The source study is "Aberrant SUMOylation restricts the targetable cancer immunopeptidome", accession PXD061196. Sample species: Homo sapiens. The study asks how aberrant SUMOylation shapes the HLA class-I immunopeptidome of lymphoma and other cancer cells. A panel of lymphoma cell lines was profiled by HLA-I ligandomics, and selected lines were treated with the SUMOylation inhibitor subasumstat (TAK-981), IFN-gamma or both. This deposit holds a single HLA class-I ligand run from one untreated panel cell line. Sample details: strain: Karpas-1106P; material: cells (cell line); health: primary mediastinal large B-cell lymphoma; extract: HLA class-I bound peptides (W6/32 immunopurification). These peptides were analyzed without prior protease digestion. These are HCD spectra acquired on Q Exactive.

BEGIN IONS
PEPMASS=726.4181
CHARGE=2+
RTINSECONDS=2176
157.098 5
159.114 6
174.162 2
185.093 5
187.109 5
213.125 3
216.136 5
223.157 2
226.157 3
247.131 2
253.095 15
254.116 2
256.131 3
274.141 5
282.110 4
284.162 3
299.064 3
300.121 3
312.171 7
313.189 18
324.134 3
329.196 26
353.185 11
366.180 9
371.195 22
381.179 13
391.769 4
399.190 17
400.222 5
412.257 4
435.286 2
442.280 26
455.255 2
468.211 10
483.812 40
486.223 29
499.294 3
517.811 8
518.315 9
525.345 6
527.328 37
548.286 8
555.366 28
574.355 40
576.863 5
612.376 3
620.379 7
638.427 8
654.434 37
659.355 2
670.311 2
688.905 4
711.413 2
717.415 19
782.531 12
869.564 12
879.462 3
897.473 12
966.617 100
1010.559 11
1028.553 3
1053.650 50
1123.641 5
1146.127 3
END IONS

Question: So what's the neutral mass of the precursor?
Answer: Taking the proton mass 1.00728 off the m/z and then multiplying by 2 gives 1450.822 Da.

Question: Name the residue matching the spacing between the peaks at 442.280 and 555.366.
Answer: Delta = 113.086; match: leucine or isoleucine (L/I) (residue mass 113.084).

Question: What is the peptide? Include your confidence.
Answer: (-17.03)-QTSVSPSKVILPRG [99%]

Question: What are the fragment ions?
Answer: 329.196 -> y3, 442.280 -> y4, 555.366 -> y5, 654.434 -> y6, 782.531 -> y7, 391.769 -> y7^2, 869.564 -> y8, 435.286 -> y8^2, 966.617 -> y9, 483.812 -> y9^2, 1053.650 -> y10, 527.328 -> y10^2, 576.863 -> y11^2, 620.379 -> y12^2, 300.121 -> b3, 399.190 -> b4, 486.223 -> b5, 670.311 -> b7, 897.473 -> b9, 1010.559 -> b10, 1123.641 -> b11, 688.905 -> b13^2, 312.171 -> y3-NH3, 282.110 -> b3-H2O, 381.179 -> b4-H2O, 468.211 -> b5-H2O, 879.462 -> b9-H2O, 185.093 -> a2, 371.195 -> a4, 717.415 -> precursor-H2O^2, 159.114 -> int. SV-CO, 187.109 -> int. SV, 216.136 -> int. SK, 256.131 -> int. SVS-H2O, 274.141 -> int. SVS, 284.162 -> int. VSP, 313.189 -> int. PSK, 400.222 -> int. SPSK, 412.257 -> int. PSKV, 525.345 -> int. PSKVI, 638.427 -> int. PSKVIL